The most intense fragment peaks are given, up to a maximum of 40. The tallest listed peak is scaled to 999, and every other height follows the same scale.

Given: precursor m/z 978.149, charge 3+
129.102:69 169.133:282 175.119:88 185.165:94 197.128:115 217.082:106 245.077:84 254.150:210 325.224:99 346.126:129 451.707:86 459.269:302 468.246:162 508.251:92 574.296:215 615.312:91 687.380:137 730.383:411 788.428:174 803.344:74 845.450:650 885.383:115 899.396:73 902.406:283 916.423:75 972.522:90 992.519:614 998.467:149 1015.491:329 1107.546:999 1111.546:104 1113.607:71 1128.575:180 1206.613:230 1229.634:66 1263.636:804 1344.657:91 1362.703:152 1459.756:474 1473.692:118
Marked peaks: y_1 at 175.119 | y_4 at 459.269 | y_5 at 574.296 | y_6 at 687.380 | y_7 at 788.428 | y_8 at 845.450 | y_9 at 992.519 | y_10 at 1107.546 | y_11 at 1206.613 | y_12 at 1263.636 | y_13 at 1362.703 | y_14 at 1459.756 | y_14++ at 730.383 | b_8 at 902.406 | b_9 at 1015.491 | b_10 at 1128.575 | b_12 at 1344.657 | b_13 at 1473.692 | b_8-NH3 at 885.383 | b_9-NH3 at 998.467 | b_10-NH3 at 1111.546 | a_2 at 185.165 | internal PV-CO at 169.133 | internal PV at 197.128 | internal TD at 217.082 | internal DE at 245.077 | internal PVG at 254.150 | internal TDE at 346.126 | internal PVGVD at 468.246 | internal PVGVDF at 615.312
Match: LVNADM[Oxidation]NQLLTDEPVGVDFGTLDNGLR (confident, 99%)
Molecular formula: C125H202N34O45S
Monoisotopic mass: 2931.4284 Da
Intensity explained: 91%
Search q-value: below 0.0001
From protein: Zinc protease PQQL-like (KIW84_070554, A0A9D4VG01)
Residues: 22-48

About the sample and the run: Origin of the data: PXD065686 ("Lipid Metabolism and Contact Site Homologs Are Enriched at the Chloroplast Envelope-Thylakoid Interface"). Species sampled: Lathyrus oleraceus. Experimental condition: material: chloroplast membrane fraction; extract: sucrose gradient membrane fraction, in-gel tryptic digest. The protein sample was treated with trypsin for digestion. Instrument of acquisition: Orbitrap Eclipse.